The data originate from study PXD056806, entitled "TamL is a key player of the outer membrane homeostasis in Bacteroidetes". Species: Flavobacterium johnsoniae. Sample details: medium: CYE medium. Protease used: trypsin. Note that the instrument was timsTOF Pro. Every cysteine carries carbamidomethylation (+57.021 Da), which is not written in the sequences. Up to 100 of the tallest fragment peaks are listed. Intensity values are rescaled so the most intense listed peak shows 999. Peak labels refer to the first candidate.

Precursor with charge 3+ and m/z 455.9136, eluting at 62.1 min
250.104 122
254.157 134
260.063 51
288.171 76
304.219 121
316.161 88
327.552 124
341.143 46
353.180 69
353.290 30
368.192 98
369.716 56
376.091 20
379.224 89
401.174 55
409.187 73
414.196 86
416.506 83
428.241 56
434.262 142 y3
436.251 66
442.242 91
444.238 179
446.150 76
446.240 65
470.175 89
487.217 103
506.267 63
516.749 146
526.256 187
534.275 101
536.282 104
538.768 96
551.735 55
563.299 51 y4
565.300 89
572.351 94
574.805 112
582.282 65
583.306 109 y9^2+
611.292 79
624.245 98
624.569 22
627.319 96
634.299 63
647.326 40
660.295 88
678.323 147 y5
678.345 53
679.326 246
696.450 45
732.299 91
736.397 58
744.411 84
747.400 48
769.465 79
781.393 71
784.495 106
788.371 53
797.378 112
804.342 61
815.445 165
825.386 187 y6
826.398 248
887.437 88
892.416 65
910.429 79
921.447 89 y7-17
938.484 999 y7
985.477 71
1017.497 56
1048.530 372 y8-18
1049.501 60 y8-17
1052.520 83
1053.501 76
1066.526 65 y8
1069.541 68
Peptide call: LSVQLFDEMKR
Posterior probability: 99%
Mods: none
Elemental formula: C60H100N16O18S
Mass error: +4.9 ppm
Bond coverage: 7 of 10
Residues the ladder does not order: L1-S2, M9-R11